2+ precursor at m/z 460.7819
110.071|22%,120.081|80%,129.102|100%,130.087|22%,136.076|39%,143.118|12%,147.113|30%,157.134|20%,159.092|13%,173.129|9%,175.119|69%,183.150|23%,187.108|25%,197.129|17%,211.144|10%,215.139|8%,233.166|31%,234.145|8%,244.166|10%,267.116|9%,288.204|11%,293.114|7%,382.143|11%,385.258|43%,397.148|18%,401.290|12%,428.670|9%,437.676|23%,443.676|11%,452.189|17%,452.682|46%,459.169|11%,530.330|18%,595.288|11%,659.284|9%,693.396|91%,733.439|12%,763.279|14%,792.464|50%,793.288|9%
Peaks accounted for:
175.119	y1
288.204	y2
401.290	y3
530.330	y4
693.396	y5
792.464	y6
211.144	b2-NH3
136.076	Y immonium
Candidate: KVYELLR
Reliability: 99%
Modified residues: none; Chemical formula: C43H73N11O11; Calculated mass: 919.5491 Da; Precursor error: +0.2 ppm; Matched intensity: 30%; Backbone bonds with an ion: 6 of 6; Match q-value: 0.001; Stretches of unproven order: none

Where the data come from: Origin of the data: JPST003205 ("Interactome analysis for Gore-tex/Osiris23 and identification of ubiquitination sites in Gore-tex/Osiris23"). Sample source (organism): Drosophila melanogaster. Recorded for this sample: strain: Schneider 2 (S2) cells; material: cultured cells; medium: Sf-900II serum-free medium. Proteins were proteolysed with trypsin.